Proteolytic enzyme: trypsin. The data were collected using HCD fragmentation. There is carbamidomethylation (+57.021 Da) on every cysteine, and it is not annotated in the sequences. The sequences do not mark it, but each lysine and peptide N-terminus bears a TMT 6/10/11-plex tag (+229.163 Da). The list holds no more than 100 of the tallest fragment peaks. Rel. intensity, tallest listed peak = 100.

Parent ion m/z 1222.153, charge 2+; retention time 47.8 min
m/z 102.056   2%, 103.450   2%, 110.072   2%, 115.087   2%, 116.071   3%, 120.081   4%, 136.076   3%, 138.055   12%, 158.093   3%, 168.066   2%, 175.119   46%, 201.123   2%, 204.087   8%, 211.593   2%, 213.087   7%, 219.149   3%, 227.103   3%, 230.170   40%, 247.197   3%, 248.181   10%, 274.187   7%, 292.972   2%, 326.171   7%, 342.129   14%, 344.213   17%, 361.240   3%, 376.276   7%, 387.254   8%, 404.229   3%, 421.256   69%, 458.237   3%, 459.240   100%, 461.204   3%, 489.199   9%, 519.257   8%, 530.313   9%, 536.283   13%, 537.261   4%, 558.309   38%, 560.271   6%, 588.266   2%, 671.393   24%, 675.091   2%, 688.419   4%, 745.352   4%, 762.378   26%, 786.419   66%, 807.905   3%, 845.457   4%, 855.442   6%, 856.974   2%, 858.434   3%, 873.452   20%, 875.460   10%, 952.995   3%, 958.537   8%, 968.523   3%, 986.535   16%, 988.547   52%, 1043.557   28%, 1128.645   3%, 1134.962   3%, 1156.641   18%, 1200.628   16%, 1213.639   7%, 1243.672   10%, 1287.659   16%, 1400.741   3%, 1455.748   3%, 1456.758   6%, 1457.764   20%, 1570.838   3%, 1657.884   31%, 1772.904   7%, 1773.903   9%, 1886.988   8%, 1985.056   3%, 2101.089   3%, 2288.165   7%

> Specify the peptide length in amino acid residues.
20 residues.

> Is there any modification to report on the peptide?
None.

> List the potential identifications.
NDVLDSLGISPDLLPEDFVR
ID confidence: 0.99
Close rivals: nothing close

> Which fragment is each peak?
{"y(1)": 175.119, "y(2)": 274.187, "y(3)": 421.256, "y(4)": 536.283, "y(6)": 762.378, "y(7)": 875.460, "y(8)": 988.547, "y(10)": 1200.628, "y(11)": 1287.659, "y(12)": 1400.741, "y(13)": 1457.764, "y(14)": 1570.838, "y(15)": 1657.884, "y(16)": 1772.904, "y(18)": 1985.056, "b(1)": 344.213, "b(2)": 459.240, "b(3)": 558.309, "b(4)": 671.393, "b(5)": 786.419, "b(6)": 873.452, "b(7)": 986.535, "b(8)": 1043.557, "b(9)": 1156.641, "b(10)": 1243.672, "b(12)": 1455.748, "y(1)-NH3": 158.093, "y(3)-NH3": 404.229, "y(4)-NH3": 519.257, "y(6)-NH3": 745.352, "y(7)-NH3": 858.434, "b(6)-H2O": 855.442, "b(7)-H2O": 968.523, "a(3)": 530.313, "a(6)": 845.457, "a(7)": 958.537, "a(9)": 1128.645, "p-NH3²⁺": 1213.639, "int SL": 201.123, "int PD": 213.087, "int PE": 227.103, "int PDL": 326.171, "int PED": 342.129, "int PEDF": 489.199, "int PEDFV": 588.266, "immonium E": 102.056, "immonium F": 120.081, "intact tag": 230.170, "b(12) 13C": 1456.758, "y(16) 13C": 1773.903}

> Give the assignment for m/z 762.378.
The annotation at m/z 762.378 is y(6), which stands for the last 6 residues (PEDFVR), charge 1+.

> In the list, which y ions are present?
y1, y2, y3, y4, y6, y7, y8, y10, y11, y12, y13, y14, y15, y16 and y18.

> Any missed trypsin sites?
No missed sites.